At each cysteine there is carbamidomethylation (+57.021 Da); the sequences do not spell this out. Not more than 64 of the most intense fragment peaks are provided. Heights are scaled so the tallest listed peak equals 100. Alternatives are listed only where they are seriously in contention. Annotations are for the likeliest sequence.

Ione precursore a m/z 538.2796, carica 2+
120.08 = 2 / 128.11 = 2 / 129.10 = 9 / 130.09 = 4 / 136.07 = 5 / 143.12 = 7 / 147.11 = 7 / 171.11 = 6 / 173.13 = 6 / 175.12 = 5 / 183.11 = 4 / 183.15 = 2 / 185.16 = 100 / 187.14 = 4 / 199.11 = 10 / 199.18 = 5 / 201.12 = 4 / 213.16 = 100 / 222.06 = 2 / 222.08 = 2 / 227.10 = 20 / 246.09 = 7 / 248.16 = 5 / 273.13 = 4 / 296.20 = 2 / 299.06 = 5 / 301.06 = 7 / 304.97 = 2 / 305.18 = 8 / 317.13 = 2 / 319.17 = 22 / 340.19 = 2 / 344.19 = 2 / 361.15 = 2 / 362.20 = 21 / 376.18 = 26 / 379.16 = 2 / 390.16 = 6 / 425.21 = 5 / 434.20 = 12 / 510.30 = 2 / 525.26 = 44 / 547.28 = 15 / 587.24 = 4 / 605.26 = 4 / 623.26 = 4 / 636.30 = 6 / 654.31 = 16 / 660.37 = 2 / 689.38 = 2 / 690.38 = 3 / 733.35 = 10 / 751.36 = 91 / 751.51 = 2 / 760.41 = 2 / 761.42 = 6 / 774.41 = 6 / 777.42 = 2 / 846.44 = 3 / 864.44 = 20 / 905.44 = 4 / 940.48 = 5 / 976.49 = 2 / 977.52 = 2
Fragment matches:
y(1): 175.12
y(3): 319.17
y(4): 434.20
y(5): 547.28
y(6): 660.37
y(7): 774.41
y(8): 905.44
y(9): 976.49
b(2): 171.11
a(2): 143.12
Best match: VAMNILN(deam)SGR, probability 0.90
Mods: deamidation on N7
Theoretical neutral mass: 1074.5492 Da
Backbone bonds with an ion: 8 of 9
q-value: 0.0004
From protein: Complex I assembly factor ACAD9, mitochondrial (Acad9, Q8JZN5)
Protein positions: 299-308
Measured neutral mass: 1074.545 Da
Order not fixed by the main ion series: S8-G9

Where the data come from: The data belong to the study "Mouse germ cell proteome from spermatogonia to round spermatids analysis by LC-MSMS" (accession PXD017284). Sample from Mus musculus. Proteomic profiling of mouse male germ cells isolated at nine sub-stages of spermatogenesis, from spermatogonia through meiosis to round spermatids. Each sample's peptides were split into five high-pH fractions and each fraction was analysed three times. Sample details: material: male germ cells; fraction: fraction 3. Protein cleavage by trypsin. Run on Q Exactive HF, fragmented with HCD.